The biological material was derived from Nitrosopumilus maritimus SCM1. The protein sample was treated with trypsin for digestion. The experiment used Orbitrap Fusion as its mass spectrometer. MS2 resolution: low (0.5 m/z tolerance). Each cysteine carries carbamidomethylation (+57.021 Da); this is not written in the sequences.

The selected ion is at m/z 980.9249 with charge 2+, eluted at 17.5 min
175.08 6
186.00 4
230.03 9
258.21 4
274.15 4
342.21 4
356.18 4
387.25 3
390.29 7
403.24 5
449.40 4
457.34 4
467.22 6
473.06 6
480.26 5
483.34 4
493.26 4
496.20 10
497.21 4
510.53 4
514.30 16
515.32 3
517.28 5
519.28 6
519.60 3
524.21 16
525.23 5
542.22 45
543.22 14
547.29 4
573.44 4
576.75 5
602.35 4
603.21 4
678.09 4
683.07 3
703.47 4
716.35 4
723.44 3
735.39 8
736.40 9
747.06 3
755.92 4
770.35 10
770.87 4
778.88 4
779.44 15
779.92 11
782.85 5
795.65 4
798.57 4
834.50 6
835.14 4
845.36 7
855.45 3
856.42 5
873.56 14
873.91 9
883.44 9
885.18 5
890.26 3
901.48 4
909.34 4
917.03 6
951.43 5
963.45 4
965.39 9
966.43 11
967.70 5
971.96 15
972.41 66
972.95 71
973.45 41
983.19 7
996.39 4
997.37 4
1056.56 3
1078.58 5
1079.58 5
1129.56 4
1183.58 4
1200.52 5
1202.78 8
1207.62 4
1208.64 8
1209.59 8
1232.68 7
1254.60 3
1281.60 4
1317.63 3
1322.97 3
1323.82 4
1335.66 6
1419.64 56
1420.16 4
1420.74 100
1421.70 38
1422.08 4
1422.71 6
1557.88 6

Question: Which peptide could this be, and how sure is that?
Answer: ESGMHPDEIMVSESQER (99%)

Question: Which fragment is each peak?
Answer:
972.41: precursor-H2O 2+
1419.64: y12
542.22: b5
524.21: b5-H2O
514.30: a5
543.22: b5 isotope
965.39: y8
883.44: b8
736.40: b7-H2O
735.39: y6
1208.64: b11-H2O
1209.59: b11-H2O isotope
519.28: y4
834.50: y7
175.08: y1
1078.58: y9
996.39: b9
1207.62: y10
274.15: b3
778.88: y13 2+
387.25: b4-H2O

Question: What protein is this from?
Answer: Phosphoribosylformylglycinamidine synthase subunit PurL (purL, A9A5G5), residues 282 to 298.

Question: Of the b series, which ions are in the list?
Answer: b3, b5, b8 and b9.